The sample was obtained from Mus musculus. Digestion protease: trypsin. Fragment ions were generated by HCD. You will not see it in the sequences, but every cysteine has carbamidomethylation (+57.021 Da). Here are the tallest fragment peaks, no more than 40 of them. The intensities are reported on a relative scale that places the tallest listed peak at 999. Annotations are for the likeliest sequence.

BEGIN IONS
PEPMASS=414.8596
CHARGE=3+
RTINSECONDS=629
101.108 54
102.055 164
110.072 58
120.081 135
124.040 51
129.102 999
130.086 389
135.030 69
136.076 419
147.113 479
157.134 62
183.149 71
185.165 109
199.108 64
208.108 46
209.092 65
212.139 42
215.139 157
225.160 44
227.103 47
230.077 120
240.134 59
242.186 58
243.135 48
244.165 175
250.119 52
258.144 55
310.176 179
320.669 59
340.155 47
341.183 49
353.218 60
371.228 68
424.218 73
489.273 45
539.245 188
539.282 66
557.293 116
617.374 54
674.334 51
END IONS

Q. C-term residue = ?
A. Lysine (K).

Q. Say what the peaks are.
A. y1 +K = 147.113, y2 +Y = 310.176, y3 +N = 424.218, y4 +D = 539.245, b2 +KL = 242.186, b3 +E = 371.228, b5 +EG = 557.293, y1-H2O = 129.102, y1-NH3 = 130.086, b2-NH3 = 225.160, b3-H2O = 353.218, b5-H2O = 539.282, a1 = 101.108, internal LE-CO = 215.139, internal DN = 230.077, internal LE = 243.135, immonium E = 102.055, immonium Y = 136.076

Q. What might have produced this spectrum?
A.
#1 KLEEGM[+15.9949]DNYK	0.99

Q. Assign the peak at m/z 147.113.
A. For m/z 147.113, the assignment is y1: the last residue (K), charge 1+.

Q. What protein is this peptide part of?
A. Glutathione S-transferase omega-1 (Gsto1, O09131), residues 152 to 161.

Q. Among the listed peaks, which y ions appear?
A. y1, y2, y3 and y4.

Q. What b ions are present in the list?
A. b2, b3 and b5.